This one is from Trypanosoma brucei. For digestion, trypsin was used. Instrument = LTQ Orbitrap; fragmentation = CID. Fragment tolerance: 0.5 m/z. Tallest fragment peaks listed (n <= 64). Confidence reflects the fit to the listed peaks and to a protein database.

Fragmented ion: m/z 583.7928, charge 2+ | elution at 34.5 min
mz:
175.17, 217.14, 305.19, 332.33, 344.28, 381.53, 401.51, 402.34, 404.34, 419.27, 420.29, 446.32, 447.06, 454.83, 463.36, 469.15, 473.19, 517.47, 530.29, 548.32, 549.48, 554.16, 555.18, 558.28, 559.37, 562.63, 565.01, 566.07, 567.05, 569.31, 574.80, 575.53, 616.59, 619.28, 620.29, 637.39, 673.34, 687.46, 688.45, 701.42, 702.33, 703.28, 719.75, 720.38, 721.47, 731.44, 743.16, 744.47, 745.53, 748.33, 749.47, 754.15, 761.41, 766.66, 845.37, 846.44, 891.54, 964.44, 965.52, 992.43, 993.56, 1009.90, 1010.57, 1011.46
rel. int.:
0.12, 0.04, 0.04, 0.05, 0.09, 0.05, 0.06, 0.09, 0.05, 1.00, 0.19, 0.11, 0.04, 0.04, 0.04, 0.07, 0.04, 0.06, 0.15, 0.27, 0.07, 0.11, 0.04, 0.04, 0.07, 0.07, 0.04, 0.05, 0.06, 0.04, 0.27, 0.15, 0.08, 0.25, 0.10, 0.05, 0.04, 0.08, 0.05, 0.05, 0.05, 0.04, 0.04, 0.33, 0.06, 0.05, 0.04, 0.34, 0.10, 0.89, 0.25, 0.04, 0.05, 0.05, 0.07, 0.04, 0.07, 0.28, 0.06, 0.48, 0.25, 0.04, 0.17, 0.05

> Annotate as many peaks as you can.
175.17: y1 +R
419.27: y3 +PF
548.32: y4 +E
761.41: y6 +GR
454.83: y7^2+ +F
619.28: b5
748.33: b6 +E
845.37: b7 +P
992.43: b8 +F
305.19: y2-NH3
530.29: y4-H2O
687.46: y5-NH3
891.54: y7-NH3
720.38: a6
964.44: a8
574.80: precursor-H2O^2+
420.29: y3 13C
549.48: y4 13C
620.29: b5 13C
749.47: b6 13C
846.44: b7 13C
993.56: b8 13C

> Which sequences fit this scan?
[-17.0265]-QFFGREPFR
Match confidence: secure